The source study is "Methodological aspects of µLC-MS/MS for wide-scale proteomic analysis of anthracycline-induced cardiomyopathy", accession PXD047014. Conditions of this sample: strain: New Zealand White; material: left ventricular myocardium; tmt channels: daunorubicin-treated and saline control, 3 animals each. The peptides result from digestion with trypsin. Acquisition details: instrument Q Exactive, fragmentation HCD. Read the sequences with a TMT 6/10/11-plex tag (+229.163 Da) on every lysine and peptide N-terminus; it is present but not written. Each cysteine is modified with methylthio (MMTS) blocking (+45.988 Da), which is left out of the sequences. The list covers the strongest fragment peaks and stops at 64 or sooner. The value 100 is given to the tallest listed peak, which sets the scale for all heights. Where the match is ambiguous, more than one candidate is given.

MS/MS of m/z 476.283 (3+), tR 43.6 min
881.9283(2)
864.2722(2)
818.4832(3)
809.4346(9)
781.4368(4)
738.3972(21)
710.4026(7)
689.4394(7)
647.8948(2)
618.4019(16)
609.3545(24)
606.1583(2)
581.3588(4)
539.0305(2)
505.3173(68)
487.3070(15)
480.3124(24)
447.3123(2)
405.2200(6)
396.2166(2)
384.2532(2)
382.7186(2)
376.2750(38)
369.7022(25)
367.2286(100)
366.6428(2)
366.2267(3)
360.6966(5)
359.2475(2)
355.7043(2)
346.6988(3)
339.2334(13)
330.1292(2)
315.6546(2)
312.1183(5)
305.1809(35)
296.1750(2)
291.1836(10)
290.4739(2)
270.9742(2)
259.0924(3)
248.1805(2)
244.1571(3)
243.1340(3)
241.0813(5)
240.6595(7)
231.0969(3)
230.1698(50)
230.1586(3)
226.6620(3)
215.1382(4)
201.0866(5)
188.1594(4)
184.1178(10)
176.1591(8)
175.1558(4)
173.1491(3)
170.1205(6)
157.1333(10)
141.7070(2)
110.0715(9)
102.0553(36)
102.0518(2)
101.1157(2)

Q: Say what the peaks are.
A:
376.2750  y1
505.3173  y2
618.4019  y3
689.4394  y4
818.4832  y5
367.2286  b1
184.1178  b1++
480.3124  b2
240.6595  b2++
609.3545  b3
305.1809  b3++
738.3972  b4
369.7022  b4++
809.4346  b5
405.2200  b5++
359.2475  y1-NH3
487.3070  y2-H2O
244.1571  y2-H2O++
296.1750  b3-H2O++
360.6966  b4-H2O++
396.2166  b5-H2O++
339.2334  a1
581.3588  a3
710.4026  a4
781.4368  a5
201.0866  int EA
215.1382  int IE-CO
231.0969  int EE-CO
241.0813  int EE-H2O
243.1340  int IE
259.0924  int EE
312.1183  int EEA-H2O
330.1292  int EEA
102.0553  imm(E)
110.0715  imm(H)
230.1698  cleaved tag

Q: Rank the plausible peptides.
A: HIEEAIEK
How sure: 99%
Also possible: none found

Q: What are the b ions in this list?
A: b1, b2, b3, b4 and b5.

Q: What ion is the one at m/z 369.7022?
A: m/z 369.7022 represents b4++, namely the first 4 residues (HIEE), charge 2+.

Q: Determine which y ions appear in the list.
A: y1, y2, y3, y4 and y5.